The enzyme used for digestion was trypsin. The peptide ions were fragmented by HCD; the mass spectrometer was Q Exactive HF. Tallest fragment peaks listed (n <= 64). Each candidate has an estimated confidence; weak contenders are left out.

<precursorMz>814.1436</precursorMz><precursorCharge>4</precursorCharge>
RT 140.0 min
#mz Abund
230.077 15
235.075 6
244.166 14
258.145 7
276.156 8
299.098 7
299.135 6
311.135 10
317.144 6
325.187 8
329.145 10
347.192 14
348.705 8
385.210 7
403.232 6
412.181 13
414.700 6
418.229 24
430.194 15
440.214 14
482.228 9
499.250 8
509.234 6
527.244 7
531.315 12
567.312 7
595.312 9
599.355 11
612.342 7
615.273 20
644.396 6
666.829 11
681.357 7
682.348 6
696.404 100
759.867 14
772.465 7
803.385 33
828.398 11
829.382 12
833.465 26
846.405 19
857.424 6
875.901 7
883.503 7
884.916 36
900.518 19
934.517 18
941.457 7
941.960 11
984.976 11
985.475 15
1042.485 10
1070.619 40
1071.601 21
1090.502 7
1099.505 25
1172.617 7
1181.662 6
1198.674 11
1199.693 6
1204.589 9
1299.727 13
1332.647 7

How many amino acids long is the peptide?
It has 28 residues.

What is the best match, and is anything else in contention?
1. LGVDNLSM(ox)PINDSLYSWC(cam)THTHPPVVER	secure

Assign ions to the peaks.
internal DN = 230.077, internal SM(ox) = 235.075, internal PIN = 325.187, internal VDN = 329.145, y6++ = 348.705, b4 = 385.210, y3 = 403.232, internal DNLS = 430.194, internal PIND = 440.214, b5-NH3 = 482.228, b5 = 499.250, internal PINDS = 527.244, b6-NH3 = 595.312, y5 = 599.355, b6 = 612.342, y11++ = 666.829, b7-H2O = 681.357, b7-NH3 = 682.348, y6 = 696.404, y12++ = 759.867, y13++ = 803.385, b8-H2O = 828.398, b8-NH3 = 829.382, y7 = 833.465, b8 = 846.405, y14-H2O++ = 875.901, y14++ = 884.916, y8 = 934.517, y15++ = 941.457, y15++ isotope = 941.960, y16++ = 984.976, y16++ isotope = 985.475, y17++ = 1042.485, y18-H2O++ = 1090.502, y18++ = 1099.505, y10 = 1172.617, y20++ = 1204.589, y11 = 1332.647

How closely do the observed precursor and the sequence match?
By calculation the m/z is 814.1406, which means an error of +3.7 ppm.